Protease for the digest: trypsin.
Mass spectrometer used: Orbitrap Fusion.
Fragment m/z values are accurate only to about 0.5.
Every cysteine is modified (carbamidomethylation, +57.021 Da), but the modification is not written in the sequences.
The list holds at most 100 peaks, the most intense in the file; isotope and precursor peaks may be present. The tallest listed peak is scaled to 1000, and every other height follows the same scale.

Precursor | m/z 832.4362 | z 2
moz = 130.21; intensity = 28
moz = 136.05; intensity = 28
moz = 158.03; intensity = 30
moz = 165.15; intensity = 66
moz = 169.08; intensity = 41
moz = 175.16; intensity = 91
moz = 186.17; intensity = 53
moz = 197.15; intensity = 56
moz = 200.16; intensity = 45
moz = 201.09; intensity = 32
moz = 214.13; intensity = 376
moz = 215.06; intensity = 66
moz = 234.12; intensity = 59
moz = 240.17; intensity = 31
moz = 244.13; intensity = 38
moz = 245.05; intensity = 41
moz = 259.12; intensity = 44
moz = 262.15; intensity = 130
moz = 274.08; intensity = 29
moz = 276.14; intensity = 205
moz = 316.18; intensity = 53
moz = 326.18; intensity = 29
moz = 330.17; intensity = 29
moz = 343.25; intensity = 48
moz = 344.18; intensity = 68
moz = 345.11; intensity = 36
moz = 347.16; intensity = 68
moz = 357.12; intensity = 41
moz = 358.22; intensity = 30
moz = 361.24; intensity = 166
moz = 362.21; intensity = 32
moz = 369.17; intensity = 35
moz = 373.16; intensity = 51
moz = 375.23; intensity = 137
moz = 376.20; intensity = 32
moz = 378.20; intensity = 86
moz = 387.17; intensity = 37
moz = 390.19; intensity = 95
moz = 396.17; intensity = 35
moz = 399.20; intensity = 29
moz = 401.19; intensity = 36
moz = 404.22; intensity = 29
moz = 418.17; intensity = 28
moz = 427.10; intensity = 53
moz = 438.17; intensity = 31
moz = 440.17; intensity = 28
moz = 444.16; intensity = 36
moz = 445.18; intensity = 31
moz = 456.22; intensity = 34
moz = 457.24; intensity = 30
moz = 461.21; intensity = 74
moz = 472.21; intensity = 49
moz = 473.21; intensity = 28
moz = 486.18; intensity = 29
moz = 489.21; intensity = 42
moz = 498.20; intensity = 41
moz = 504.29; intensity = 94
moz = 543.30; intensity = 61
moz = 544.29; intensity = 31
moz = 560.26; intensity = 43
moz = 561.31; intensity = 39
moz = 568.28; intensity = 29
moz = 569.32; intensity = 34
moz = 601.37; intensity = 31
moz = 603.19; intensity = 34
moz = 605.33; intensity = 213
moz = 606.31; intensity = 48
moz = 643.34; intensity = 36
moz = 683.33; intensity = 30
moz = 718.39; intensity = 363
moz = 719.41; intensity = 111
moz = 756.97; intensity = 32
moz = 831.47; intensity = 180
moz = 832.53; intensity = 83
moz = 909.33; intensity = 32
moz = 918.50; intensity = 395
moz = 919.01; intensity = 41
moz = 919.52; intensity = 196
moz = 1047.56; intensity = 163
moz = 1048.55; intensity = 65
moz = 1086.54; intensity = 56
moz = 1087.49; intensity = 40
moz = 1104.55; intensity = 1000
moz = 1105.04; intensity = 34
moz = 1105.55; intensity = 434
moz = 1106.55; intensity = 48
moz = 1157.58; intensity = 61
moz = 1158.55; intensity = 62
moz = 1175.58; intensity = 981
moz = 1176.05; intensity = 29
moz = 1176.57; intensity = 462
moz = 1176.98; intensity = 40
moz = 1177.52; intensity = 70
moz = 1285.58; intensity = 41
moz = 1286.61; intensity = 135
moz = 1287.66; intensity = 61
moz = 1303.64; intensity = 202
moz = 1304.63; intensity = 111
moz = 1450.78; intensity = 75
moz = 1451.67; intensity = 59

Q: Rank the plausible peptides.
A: VNFQAGESILTEISR - very strong, 99%

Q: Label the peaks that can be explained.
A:
* 175.16 = y1
* 186.17 = a2
* 197.15 = b2-NH3
* 214.13 = b2
* 244.13 = y2-H2O
* 262.15 = y2
* 343.25 = b3-H2O
* 344.18 = b3-NH3
* 361.24 = b3
* 362.21 = b3 M+1
* 375.23 = y3
* 376.20 = y3 M+1
* 461.21 = a4
* 472.21 = b4-NH3
* 489.21 = b4
* 504.29 = y4
* 543.30 = b5-NH3
* 560.26 = b5
* 605.33 = y5
* 606.31 = y5 M+1
* 718.39 = y6
* 719.41 = y6 M+1
* 918.50 = y8
* 1047.56 = y9
* 1048.55 = y9 M+1
* 1086.54 = y10-H2O
* 1104.55 = y10
* 1157.58 = y11-H2O
* 1158.55 = y11-NH3
* 1175.58 = y11
* 1285.58 = y12-H2O
* 1286.61 = y12-NH3
* 1287.66 = y12-NH3 M+1
* 1303.64 = y12
* 1304.63 = y12 M+1
* 1450.78 = y13
* 1451.67 = y13 M+1

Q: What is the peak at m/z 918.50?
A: m/z 918.50, ion y8, the last 8 residues (SILTEISR), charge 1+.

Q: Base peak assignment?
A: The ion y10 accounts for m/z 1104.55: the last 10 residues (GESILTEISR), charge 1+.

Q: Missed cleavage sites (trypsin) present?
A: No site was missed.